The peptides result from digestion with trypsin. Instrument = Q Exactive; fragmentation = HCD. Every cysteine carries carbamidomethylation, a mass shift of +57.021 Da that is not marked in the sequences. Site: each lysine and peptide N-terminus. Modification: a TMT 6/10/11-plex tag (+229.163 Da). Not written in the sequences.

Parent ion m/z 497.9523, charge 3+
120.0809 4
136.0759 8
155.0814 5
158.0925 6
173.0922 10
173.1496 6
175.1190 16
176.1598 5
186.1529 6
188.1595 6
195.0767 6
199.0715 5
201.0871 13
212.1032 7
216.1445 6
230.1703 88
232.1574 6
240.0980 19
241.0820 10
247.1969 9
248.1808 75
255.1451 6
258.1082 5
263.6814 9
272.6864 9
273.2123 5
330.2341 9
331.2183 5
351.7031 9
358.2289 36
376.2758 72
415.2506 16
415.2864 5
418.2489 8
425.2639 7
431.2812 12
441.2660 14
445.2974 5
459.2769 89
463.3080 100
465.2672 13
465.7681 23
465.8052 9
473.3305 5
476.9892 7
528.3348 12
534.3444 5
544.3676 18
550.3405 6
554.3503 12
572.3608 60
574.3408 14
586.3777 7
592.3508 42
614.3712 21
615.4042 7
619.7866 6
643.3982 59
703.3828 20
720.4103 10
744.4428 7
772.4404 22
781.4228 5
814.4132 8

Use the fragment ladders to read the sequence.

The precursor is at m/z 497.9523, its charge is 3+, and its neutral mass is 1490.835 Da.

With water plus a proton (19.018) as the starting point, the y ladder from the C-terminus reads:
y1 376.2758: +357.2580 = K(+229.16)
y2 463.3080: +87.0322 = S
y3 592.3508: +129.0428 = E
y4 720.4103: +128.0595 = Q
What is left from the last y ion to MH+: 771.43 = residues left unassigned

b ladder as read from the N-terminus, with a proton (1.007) as the base:
b1 358.2289: +357.2216 = Q with the terminal +229.16
b2 459.2769: +101.0480 = T
b3 572.3608: +113.0839 = L/I
b4 643.3982: +71.0374 = A
b5 772.4404: +129.0422 = E

It matches QTIAEQESK, which is 1490.835 Da by calculation. The steps do not tell L from I, so the letters chosen there are not shown by the ladders.

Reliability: very high, 99%
Peak labels: 173.0922: internal AE-CO | 201.0871: internal AE | 230.1703: tag ion | 232.1574: y2²⁺ | 240.0980: internal EQ-H2O | 258.1082: internal EQ | 330.2341: a1 | 351.7031: y4-H2O²⁺ | 358.2289: b1 | 376.2758: y1 | 431.2812: a2 | 441.2660: b2-H2O | 445.2974: y2-H2O | 459.2769: b2 | 463.3080: y2 | 544.3676: a3 | 554.3503: b3-H2O | 572.3608: b3 | 574.3408: y3-H2O | 592.3508: y3 | 615.4042: a4 | 643.3982: b4 | 703.3828: y4-NH3 | 720.4103: y4 | 744.4428: a5 | 772.4404: b5